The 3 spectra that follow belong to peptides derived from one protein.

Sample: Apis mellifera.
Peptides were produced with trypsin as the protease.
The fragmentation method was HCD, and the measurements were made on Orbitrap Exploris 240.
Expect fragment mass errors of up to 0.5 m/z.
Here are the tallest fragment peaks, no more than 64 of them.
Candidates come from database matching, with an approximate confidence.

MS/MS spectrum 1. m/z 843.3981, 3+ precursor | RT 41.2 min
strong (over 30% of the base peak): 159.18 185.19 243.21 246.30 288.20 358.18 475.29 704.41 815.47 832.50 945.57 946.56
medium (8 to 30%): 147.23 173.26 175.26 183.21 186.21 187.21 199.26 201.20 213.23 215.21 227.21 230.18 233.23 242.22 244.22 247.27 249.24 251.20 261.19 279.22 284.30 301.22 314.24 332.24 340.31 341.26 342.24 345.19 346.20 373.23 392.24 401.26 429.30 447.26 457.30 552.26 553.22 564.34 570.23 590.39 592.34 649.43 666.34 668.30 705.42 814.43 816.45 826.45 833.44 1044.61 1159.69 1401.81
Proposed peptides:
1) SAEIYDFTTVGGQDVLQNDNDVK, 99%
Assignments:
147.23: y1
159.18: b2
246.30: y2
288.20: b3
401.26: b4
457.30: y4-H2O
475.29: y4
564.34: b5
590.39: y5
704.41: y6
705.42: y6 isotope
814.43: y7-H2O
815.47: y7-NH3
816.45: y7-NH3 isotope
826.45: b7
832.50: y7
833.44: y7 isotope
945.57: y8
946.56: y8 isotope
1044.61: y9
1159.69: y10
1401.81: y13

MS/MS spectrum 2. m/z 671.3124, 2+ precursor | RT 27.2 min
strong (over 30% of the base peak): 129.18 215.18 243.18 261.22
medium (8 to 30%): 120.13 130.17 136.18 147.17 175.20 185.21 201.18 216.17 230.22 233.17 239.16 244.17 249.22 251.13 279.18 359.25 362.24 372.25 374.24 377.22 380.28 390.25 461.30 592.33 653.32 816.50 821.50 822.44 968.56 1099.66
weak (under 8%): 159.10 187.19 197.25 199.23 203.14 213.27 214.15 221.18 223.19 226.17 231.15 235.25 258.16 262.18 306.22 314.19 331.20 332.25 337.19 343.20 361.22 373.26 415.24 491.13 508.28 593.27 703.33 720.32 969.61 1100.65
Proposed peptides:
1) IEMFTQMAENK, 99%
Assignments:
120.13: F immonium
129.18: y1-H2O
147.17: y1
215.18: a2
226.17: b2-NH3
243.18: b2
261.22: y2
372.25: y3-H2O
374.24: b3
390.25: y3
461.30: y4
592.33: y5
593.27: y5 isotope
703.33: y6-NH3
720.32: y6
821.50: y7
822.44: y7 isotope
968.56: y8
969.61: y8 isotope
1099.66: y9
1100.65: y9 isotope

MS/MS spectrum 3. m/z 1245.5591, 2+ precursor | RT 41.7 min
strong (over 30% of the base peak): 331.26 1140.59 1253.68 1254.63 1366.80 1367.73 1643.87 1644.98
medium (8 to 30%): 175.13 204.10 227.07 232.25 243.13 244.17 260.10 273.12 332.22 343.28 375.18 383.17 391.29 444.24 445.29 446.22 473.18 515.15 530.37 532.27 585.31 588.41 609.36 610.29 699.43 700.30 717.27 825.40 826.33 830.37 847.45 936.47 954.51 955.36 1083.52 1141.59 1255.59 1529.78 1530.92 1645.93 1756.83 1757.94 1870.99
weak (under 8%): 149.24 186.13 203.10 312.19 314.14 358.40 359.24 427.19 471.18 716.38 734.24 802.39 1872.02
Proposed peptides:
1) MQDSSANINYILGEESEYDVGR, 99%
Assignments:
175.13: y1
232.25: y2
243.13: b2-NH3
260.10: b2
314.14: y3-NH3
331.26: y3
375.18: b3
444.24: b4-H2O
445.29: b4-NH3
446.22: y4
532.27: b5-NH3
609.36: y5
716.38: b7-H2O
717.27: b7-NH3
734.24: b7
825.40: y7
826.33: y7 isotope
830.37: b8-NH3
847.45: b8
954.51: y8
955.36: y8 isotope
1083.52: y9
1140.59: y10
1141.59: y10 isotope
1253.68: y11
1254.63: y11 isotope
1366.80: y12
1367.73: y12 isotope
1529.78: y13
1530.92: y13 isotope
1643.87: y14
1644.98: y14 isotope
1756.83: y15
1757.94: y15 isotope
1870.99: y16
1872.02: y16 isotope

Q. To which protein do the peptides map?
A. UDP-glucose:glycoprotein glucosyltransferase isoform X1 (LOC412198, A0A7M7ISX2).